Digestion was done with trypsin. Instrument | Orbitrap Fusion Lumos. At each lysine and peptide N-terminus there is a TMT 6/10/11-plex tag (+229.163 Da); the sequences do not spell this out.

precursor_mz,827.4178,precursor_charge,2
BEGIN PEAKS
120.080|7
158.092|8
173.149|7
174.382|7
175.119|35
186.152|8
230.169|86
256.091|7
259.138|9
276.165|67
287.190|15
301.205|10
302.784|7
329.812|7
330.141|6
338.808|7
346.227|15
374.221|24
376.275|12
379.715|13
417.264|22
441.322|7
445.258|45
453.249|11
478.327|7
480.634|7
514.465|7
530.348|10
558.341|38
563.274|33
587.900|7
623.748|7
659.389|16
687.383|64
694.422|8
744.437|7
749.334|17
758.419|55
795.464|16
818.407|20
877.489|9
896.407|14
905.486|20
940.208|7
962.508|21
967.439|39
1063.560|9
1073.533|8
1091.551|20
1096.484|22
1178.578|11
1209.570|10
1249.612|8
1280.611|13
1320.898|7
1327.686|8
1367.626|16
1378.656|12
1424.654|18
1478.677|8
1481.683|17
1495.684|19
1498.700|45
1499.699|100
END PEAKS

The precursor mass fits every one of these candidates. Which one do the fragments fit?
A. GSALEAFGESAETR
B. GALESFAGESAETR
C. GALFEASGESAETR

Answer: A, GSALEAFGESAETR.

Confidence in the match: 99%
Peak assignments:
120.08  immonium F
158.09  y(1)-NH3
175.12  y(1)
230.17  cleaved tag
259.14  y(2)-NH3
276.17  y(2)
287.19  b(1)
346.23  a(2)
374.22  b(2)
417.26  a(3)
445.26  b(3)
530.35  a(4)
558.34  b(4)
563.27  y(5)
659.39  a(5)
687.38  b(5)
749.33  y(7)
758.42  b(6)
818.41  p-H2O²⁺
877.49  a(7)
896.41  y(8)
905.49  b(7)
962.51  b(8)
967.44  y(9)
1063.56  a(9)
1073.53  b(9)-H2O
1091.55  b(9)
1096.48  y(10)
1178.58  b(10)
1209.57  y(11)
1249.61  b(11)
1280.61  y(12)
1367.63  y(13)
1378.66  b(12)